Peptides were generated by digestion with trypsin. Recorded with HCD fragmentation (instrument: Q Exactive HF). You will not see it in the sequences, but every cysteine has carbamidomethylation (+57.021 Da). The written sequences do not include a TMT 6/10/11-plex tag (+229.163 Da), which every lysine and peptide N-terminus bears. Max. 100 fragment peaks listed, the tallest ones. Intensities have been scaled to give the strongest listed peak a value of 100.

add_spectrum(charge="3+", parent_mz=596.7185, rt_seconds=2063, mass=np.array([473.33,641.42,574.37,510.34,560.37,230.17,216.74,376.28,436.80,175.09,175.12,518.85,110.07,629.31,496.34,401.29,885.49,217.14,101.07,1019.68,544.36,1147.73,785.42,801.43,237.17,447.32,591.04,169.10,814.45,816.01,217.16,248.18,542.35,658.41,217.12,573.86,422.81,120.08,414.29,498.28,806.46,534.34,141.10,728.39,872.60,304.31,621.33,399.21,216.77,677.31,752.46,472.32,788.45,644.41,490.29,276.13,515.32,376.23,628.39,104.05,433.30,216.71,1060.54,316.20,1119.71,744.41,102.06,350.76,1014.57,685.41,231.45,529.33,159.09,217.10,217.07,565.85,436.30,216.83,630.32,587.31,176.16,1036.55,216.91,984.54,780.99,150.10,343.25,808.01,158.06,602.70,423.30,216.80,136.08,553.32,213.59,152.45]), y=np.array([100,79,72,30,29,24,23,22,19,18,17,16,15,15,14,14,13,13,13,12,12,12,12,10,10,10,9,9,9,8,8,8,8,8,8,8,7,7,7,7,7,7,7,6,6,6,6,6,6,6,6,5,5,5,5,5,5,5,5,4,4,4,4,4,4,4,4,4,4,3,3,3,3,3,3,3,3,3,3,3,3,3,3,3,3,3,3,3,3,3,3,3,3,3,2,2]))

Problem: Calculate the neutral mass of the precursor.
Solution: Take the m/z, subtract 1.00728, multiply what remains by 3, and you get 1787.134 Da.

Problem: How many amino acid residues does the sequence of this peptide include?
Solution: Length: 10 residues.

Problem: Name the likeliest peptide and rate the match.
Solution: KLTAFQPAPK 99%

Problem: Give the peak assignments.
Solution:
376.28,y1
473.33,y2
237.17,y2(2+)
544.36,y3
641.42,y4
350.76,b2(2+)
401.29,b3(2+)
872.60,b4
436.80,b4(2+)
1019.68,b5
510.34,b5(2+)
1147.73,b6
574.37,b6(2+)
658.41,b8(2+)
752.46,y5-NH3
565.85,b6-NH3(2+)
591.04,p-NH3(3+)
141.10,int(PA-CO)
169.10,int(PA)
276.13,int(FQ)
101.07,Imm-Q
120.08,Imm-F
230.17,tag ion
Likely interfering peptide: LEGVGEAVGGGTSAK, charge 3, m/z 597.34; its peaks: y2 447.32, y3 534.34, b4 628.39, b5 685.41, y7 806.46, b6 814.45, b7 885.49